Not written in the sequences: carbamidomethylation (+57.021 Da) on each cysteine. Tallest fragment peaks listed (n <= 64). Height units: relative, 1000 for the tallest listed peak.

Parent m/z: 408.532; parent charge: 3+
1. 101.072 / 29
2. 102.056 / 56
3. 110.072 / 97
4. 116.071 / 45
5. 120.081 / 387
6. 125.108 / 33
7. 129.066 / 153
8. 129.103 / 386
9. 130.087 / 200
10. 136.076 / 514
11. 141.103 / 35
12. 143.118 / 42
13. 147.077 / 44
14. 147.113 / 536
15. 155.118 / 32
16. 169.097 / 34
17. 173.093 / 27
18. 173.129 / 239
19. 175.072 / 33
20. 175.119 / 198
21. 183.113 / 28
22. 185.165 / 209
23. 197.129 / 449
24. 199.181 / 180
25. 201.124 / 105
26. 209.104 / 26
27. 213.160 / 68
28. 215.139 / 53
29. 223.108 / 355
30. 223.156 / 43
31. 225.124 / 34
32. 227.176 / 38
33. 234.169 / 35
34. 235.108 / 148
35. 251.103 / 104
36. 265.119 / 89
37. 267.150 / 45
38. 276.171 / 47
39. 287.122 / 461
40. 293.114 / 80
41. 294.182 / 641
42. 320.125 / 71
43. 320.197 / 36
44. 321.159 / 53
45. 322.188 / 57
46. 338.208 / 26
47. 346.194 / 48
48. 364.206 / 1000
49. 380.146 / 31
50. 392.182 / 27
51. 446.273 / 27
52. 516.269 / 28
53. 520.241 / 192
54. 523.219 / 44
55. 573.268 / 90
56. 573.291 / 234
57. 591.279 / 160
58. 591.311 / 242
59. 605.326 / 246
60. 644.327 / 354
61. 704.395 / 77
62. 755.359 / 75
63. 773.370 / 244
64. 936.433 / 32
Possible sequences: {"LSSYEAGGHFR": 0.99}
Modifications: none
Monoisotopic mass: 1222.5731 Da
Intensity explained: 27%
Bond coverage: 8 of 10
Protein: Ubiquitin carboxyl-terminal hydrolase 42 (Usp42, B2RQC2)
Taxon: Mus musculus
Precursor neutral mass: 1222.574 Da
Order not fixed by the main ion series: L1-S2, G8-H9
Fragment ions: 102.056 Imm-E | 110.072 Imm-H | 120.081 Imm-F | 136.076 Imm-Y | 173.129 a2 | 175.119 y1 | 183.113 b2-H2O | 201.124 b2 | 322.188 y2 | 380.146 internal SYE | 516.269 y4 | 573.291 y5 | 644.327 y6 | 755.359 y7-H2O | 773.370 y7 | 936.433 y8

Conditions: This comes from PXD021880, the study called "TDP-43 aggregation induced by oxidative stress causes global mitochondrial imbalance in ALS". organism=Mus musculus. Proteins were proteolysed with trypsin. Mass spectrometer used: Q Exactive HF. Note that fragments of known charge are reported as if singly charged.